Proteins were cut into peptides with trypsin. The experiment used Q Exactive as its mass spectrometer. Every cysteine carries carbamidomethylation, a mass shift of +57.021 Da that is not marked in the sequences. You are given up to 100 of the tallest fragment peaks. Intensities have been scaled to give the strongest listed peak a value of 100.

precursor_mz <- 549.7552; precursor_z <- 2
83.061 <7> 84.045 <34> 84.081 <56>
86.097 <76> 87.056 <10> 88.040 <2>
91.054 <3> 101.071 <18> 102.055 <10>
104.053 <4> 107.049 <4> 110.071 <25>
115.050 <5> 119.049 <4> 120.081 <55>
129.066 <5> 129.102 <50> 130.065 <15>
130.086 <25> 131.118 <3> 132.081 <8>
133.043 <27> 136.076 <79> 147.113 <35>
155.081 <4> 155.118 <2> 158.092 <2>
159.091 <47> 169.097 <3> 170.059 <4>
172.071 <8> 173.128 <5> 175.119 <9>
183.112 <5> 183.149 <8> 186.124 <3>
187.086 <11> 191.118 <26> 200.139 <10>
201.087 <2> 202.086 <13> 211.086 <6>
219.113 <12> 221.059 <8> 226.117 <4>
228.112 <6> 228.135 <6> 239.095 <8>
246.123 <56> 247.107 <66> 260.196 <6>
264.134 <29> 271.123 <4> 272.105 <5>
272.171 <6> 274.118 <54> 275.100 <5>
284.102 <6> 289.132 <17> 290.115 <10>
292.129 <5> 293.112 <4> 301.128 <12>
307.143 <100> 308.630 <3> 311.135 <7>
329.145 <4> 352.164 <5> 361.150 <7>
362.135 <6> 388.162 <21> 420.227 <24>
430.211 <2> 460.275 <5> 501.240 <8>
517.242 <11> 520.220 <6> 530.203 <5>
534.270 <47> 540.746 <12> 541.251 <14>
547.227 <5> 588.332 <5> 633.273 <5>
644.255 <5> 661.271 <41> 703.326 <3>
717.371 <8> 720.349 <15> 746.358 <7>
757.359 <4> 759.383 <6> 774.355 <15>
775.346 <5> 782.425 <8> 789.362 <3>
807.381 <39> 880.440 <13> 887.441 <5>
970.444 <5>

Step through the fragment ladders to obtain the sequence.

Precursor: m/z 549.7552; charge: 2+; neutral mass: 1097.496 Da.

y series, read from the C-terminus, starting from water plus a proton (19.018):
y1 147.113: +128.095 = K
y2 307.143: +160.030 = C(+57.02)
y3 420.227: +113.084 = L/I
y4 534.270: +114.043 = N
y5 720.349: +186.079 = W
y6 807.381: +87.032 = S
y7 970.444: +163.063 = Y
Delta (MH+ - last y): 128.06 = Q

Assigned peptide QYSWNICK, theoretical mass 1097.496 Da. Caveat: nothing in these steps tells L from I.

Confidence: confident, 99%
Labelled peaks: 307.14: y2, 136.08: imm Y, 86.10: imm L/I, 84.08: imm K-NH3, 274.12: b2-H2O, 129.10: y1-H2O, 534.27: y4, 159.09: imm W, 661.27: b5-H2O, 807.38: y6, 147.11: y1, 84.05: imm Q-NH3, 264.13: a2, 133.04: imm C(cam), 130.09: y1-NH3, 420.23: y3, 388.16: internal-SWN, 101.07: a1, 289.13: y2-H2O, 774.36: b6-H2O, 720.35: y5, 541.25: precursor-H2O++ 13C, 540.75: precursor-H2O++, 301.13: internal-WN, 517.24: y4-NH3, 87.06: imm N, 290.12: y2-NH3, 200.14: internal-NI-CO, 361.15: b3-H2O, 362.14: b3-NH3, 228.14: internal-NI, 970.44: y7, 352.16: y5-NH3++, 775.35: b6-NH3, 547.23: b4-H2O, 292.13: b2, 275.10: b2-NH3, 703.33: y5-NH3